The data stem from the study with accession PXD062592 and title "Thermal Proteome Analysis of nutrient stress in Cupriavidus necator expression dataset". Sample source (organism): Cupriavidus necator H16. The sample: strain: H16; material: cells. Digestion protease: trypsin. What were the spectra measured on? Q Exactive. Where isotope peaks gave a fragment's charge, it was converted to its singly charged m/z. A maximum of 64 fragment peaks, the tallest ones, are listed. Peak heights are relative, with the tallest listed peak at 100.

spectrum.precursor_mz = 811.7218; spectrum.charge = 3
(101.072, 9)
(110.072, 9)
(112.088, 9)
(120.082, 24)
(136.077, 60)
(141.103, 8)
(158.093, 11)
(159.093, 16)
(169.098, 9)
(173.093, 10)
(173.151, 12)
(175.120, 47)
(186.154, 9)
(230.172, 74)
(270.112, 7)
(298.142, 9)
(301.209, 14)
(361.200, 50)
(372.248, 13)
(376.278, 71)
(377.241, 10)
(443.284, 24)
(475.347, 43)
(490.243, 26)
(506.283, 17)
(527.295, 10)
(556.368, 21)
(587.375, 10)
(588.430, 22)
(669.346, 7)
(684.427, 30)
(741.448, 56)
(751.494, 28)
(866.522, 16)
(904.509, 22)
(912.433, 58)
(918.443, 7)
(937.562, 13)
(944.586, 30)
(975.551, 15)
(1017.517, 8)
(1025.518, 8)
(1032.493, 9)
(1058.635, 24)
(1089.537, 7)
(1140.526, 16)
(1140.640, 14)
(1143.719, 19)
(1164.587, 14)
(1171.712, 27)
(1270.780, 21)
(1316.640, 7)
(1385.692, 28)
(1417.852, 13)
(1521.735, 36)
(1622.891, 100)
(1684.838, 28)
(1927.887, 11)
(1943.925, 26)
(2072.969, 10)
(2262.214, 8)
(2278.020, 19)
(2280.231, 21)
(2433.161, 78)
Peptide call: (+229.16)-FEYQDIPAELQATADEWR + a sodium ion in place of a proton (+21.982 Da) (site open)
Reliability: 0.90
Protein: Elongation factor G (fusA, Q0K611)
Annotation: Imm-Q 101.072; Imm-R-17 112.088; Imm-F 120.082; Imm-Y 136.077; y1-17 158.093; Imm-W 159.093; y1 175.120; intact tag 230.172; y2 361.200; b1 377.241; y3 490.243; b2 506.283; b3 669.346; b5 912.433; b6 1025.518; y9 1089.537; y13 1521.735; y16 1927.887; b15 1943.925; b16 2072.969; precursor 2433.161